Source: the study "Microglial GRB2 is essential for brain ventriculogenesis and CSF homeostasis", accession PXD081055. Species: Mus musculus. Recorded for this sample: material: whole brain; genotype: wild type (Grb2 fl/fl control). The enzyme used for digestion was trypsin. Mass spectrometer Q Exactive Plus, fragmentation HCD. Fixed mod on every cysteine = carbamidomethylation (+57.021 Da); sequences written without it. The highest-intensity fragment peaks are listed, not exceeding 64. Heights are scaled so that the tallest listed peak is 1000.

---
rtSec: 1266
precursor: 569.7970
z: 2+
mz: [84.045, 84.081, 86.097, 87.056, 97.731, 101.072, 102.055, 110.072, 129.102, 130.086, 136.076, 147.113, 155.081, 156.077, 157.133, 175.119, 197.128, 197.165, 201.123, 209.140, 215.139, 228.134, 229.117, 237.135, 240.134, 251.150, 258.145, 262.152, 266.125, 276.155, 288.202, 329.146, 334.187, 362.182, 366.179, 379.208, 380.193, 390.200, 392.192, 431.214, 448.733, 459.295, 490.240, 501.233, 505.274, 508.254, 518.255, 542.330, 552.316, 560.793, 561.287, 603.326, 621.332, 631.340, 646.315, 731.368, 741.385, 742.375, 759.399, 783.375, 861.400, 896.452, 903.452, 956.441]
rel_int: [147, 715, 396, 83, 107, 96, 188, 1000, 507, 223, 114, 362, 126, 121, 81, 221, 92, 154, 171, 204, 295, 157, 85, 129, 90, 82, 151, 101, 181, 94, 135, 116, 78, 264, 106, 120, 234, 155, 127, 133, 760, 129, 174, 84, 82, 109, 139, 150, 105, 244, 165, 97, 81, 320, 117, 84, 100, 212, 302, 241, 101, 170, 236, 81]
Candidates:
1. ELHQLQNEK, confident, 99%
PTMs: none
Calculated monoisotopic mass: 1137.5778 Da
Explained intensity: 68%
Backbone bonds with an ion: 8 of 8
From protein: STE20-like serine/threonine-protein kinase (Slk, O54988)
Residues: 1142-1150
Residues the ladder does not order: none
Peaks accounted for: {"imm(E-18)": 84.045, "imm(K-17)": 84.081, "imm(L/I)": 86.097, "imm(N)": 87.056, "imm(Q)": 101.072, "a1": 102.055, "imm(H)": 110.072, "y1-18": 129.102, "y1-17": 130.086, "y1": 147.113, "a2": 215.139, "int. LH": 251.150, "y2-18": 258.145, "int. HQ": 266.125, "y2": 276.155, "b3-18": 362.182, "int. LHQ": 379.208, "b3": 380.193, "y3": 390.200, "y7^2": 448.733, "b4-18": 490.240, "y4-17": 501.233, "y8^2": 505.274, "b4": 508.254, "y4": 518.255, "prec-18^2": 560.793, "prec-17^2": 561.287, "b5-18": 603.326, "b5": 621.332, "y5": 631.340, "y6-18": 741.385, "y6-17": 742.375, "y6": 759.399, "y7": 896.452}